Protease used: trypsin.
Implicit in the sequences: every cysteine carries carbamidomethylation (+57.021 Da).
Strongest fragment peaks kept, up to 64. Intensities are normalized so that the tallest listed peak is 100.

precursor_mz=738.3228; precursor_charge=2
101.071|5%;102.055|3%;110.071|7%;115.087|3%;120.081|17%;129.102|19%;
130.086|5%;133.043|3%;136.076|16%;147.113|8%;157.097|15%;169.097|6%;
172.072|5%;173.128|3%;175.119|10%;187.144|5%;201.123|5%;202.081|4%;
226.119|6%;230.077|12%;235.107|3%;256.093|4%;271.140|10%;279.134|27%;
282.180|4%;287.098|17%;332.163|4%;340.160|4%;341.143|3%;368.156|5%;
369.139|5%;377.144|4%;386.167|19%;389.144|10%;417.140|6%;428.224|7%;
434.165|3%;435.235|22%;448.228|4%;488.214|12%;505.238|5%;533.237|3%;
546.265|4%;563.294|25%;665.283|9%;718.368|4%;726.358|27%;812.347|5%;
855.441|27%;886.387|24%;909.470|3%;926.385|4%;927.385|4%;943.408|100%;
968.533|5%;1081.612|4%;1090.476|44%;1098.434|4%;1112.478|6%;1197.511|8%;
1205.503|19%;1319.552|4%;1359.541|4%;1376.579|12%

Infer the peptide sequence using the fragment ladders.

The precursor ion (m/z 738.3228, charge 2+) has a neutral mass of 1474.631 Da.

y-ion series, C-terminus onward, starting at 19.018 (water plus a proton):
y2 279.134: +260.116 = maybe L/I + M(+15.99), or P + Y; order not shown
y3 435.235: +156.101 = R
y4 563.294: +128.059 = Q
y5 726.358: +163.064 = Y
y6 886.387: +160.029 = C(+57.02)
y7 943.408: +57.021 = G
y8 1090.476: +147.068 = F
y9 1205.503: +115.027 = D
y10 1319.552: +114.049 = N
y11 1376.579: +57.027 = G
From the last y ion up to MH+: 99.06 = V

Here is the b series, read from the N-terminus and starting from a proton (1.007):
b? 157.097: +156.090 = maybe R, or G + V; order not shown
b? 271.140: +114.043 = N
b? 386.167: +115.027 = D
b? 533.237: +147.070 = F
b? 1197.511: +664.274 = a gap, not read here
Gap between the last b ion and the whole peptide (MH+, less water): 260.12 = maybe L/I + M(+15.99), or P + Y; order not shown

From these steps alone: VGNDFGCYQR<gap 260.116>.

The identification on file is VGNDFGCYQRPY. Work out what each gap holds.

260.116 = PY (calculated 260.116)
Peptide mass: 1474.630 Da (calculated).

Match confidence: 0.99
Labelled peaks:
| m/z | ion |
|---|---|
| 279.134 | y2 |
| 435.235 | y3 |
| 563.294 | y4 |
| 726.358 | y5 |
| 886.387 | y6 |
| 943.408 | y7 |
| 1090.476 | y8 |
| 1205.503 | y9 |
| 1319.552 | y10 |
| 1376.579 | y11 |
| 157.097 | b2 |
| 271.140 | b3 |
| 386.167 | b4 |
| 533.237 | b5 |
| 1197.511 | b10 |
| 546.265 | y4-17 |
| 926.385 | y7-17 |
| 1359.541 | y11-17 |
| 368.156 | b4-18 |
| 369.139 | b4-17 |
| 129.102 | a2 |
| 505.238 | a5 |
| 172.072 | int GN |
| 202.081 | int ND-28 |
| 230.077 | int ND |
| 287.098 | int GND |
| 377.144 | int NDF |
| 434.165 | int GNDF |
| 448.228 | int YQR |
| 101.071 | immonium Q |
| 120.081 | immonium F |
| 133.043 | immonium C(cam) |
| 136.076 | immonium Y |
| 927.385 | y7-17 13C |